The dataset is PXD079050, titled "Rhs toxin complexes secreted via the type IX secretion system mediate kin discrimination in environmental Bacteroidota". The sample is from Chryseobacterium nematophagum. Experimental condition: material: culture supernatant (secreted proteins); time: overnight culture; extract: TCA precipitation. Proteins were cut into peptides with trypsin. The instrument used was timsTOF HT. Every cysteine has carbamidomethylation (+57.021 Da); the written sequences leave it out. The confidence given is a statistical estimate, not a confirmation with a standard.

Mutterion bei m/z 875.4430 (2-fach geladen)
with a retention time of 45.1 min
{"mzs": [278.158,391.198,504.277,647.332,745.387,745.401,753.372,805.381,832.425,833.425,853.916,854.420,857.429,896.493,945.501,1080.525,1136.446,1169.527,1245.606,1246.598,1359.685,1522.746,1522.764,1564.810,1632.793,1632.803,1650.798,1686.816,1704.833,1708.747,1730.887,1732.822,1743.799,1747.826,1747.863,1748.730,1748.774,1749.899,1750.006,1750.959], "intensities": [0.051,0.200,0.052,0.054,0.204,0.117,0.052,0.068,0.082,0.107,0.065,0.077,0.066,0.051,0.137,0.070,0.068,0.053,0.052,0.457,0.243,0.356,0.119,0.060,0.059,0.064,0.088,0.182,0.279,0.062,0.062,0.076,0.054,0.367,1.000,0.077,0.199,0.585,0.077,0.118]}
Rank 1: VQYLN(+0.98)GELSPEQIMK - very likely
Modified residues: deamidation on N5
Bond coverage: 8 of 14
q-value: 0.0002
Order taken from the database: N5-E7, P10-I13, M14-K15
Fragment assignments:
278.158: y(2)
391.198: b(3)
504.277: b(4)
745.387: y(6)
753.372: y(13)-17^2+
805.381: b(7)
832.425: y(7)
945.501: y(8)
1246.598: y(11)
1359.685: y(12)
1522.746: y(13)
1632.793: y(14)-18
1650.798: y(14)